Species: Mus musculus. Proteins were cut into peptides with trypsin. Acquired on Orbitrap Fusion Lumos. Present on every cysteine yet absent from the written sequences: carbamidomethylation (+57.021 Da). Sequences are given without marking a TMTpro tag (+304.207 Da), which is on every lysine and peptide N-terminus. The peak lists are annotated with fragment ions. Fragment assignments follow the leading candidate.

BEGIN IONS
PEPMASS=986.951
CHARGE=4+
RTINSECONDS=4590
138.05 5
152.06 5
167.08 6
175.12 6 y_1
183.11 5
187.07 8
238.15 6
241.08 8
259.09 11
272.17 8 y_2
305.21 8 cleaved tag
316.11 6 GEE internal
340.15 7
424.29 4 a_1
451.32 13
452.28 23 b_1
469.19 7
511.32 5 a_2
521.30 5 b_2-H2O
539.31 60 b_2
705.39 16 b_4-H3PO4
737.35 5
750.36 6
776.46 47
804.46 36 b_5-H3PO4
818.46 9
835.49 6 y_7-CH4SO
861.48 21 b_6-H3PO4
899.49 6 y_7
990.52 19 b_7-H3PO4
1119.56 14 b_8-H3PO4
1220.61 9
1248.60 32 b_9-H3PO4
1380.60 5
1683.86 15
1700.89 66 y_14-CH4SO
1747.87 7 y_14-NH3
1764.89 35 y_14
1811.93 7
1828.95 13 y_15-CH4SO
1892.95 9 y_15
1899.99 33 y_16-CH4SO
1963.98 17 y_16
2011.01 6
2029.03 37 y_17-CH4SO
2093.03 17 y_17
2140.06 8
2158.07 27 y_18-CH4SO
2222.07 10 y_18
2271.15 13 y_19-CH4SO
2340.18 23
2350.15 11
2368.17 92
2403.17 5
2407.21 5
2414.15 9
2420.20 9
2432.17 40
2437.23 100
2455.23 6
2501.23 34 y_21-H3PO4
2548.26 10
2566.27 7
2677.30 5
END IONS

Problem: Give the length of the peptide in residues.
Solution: The peptide has 30 residues.

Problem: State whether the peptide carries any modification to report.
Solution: Yes, the peptide is modified: phosphorylation on S4, phosphorylation on S11 and oxidation on M25.

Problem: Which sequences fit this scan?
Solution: FSPS[Phospho]VGEEEPS[Phospho]LEEAQPQQQQQQPM[Oxidation]NIRPR, 0.98